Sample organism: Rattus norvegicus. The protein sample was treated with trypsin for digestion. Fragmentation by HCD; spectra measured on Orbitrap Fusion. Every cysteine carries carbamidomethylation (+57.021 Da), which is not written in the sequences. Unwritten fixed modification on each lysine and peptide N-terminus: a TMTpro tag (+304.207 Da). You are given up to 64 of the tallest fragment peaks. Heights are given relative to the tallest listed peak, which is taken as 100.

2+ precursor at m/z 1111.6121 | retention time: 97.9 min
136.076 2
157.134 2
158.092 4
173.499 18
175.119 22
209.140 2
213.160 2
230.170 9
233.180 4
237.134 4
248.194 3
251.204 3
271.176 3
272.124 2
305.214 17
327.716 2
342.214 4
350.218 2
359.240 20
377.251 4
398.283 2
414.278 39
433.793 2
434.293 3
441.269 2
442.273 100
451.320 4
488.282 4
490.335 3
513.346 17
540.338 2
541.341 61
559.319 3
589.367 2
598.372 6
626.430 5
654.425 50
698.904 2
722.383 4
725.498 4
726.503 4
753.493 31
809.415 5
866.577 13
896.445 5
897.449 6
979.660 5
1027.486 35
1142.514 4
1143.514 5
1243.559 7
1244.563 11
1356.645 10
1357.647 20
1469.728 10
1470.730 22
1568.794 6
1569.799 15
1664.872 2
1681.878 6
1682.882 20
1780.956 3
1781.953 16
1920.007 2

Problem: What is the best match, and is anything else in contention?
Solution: HVLVILTDMSSYAEALR [very strong, 99%]

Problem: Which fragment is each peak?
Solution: 442.27 [b1+], 541.34 [b2+], 654.43 [b3+], 414.28 [a1+], 1027.49 [y9+], 753.49 [b4+], 175.12 [y1+], 359.24 [y3+], 513.35 [a2+], 305.21 [intact tag], 866.58 [b5+], 1356.65 [y12+], 1469.73 [y13+], 1243.56 [y11+], 1681.88 [y15+], 1568.79 [y14+], 598.37 [b8++], 1143.51 [y10+ isotope], 626.43 [a3+], 809.42 [y7+], 896.45 [y8+], 979.66 [b6+], 158.09 [y1-NH3+], 1142.51 [y10+], 488.28 [y4+], 722.38 [y6+], 725.50 [a4+], 342.21 [y3-NH3+], 559.32 [y5+], 271.18 [y2-NH3+], 1780.96 [y16+], 213.16 [internal VL], 272.12 [internal AEA], 589.37 [b8-H2O++], 136.08 [imm Y]

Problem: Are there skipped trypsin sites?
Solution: Zero missed sites.

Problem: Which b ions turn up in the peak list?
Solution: b1, b2, b3, b4, b5, b6 and b8.